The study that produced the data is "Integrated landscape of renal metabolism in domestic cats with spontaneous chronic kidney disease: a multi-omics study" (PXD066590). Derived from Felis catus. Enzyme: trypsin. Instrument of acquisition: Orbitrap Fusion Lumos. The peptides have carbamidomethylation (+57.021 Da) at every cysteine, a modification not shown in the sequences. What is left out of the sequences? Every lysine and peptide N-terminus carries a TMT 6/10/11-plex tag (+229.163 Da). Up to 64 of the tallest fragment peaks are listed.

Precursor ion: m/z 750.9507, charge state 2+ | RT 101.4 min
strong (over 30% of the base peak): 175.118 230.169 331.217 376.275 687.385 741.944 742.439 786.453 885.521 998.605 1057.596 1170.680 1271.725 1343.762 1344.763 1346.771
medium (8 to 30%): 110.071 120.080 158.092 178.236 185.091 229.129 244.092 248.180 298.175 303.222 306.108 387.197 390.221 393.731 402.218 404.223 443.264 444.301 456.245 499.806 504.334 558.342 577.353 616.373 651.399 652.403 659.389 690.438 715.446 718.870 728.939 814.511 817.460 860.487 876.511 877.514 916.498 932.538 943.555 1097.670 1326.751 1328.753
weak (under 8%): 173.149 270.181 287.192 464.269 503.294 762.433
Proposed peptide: TLNEVVIVSAAR 99%
Elemental formula: C63[13C]4H118N17[15N]O20
Theoretical neutral mass: 1499.8874 Da
Explained intensity: 54%
Backbone bonds with an ion: 9 of 11
Protein: Acetyl-CoA acetyltransferase, mitochondrial (ACAT1, A0ABI7XE45)
Residues: 38-49
Taxon: Felis catus
Neutral mass: 1499.887 Da
Identified fragments: tag ion (230.169), b6 (885.521), b5 (786.453), b4 (687.385), b1 (331.217), y1 (175.118), b7 (998.605), y11 (1170.680), y10 (1057.596), precursor-NH3^2 (742.439), precursor-H2O^2 (741.944), y8 (814.511), a1 (303.222), y7 (715.446), b2 (444.301), b3 (558.342), y9 (943.555), b8 (1097.670), y6 (616.373), y1-NH3 (158.092), a4 (659.389), y4 (404.223), LNEV internal (456.245), NE internal (244.092), y2-NH3 (229.129), y4-NH3 (387.197), y5 (503.294)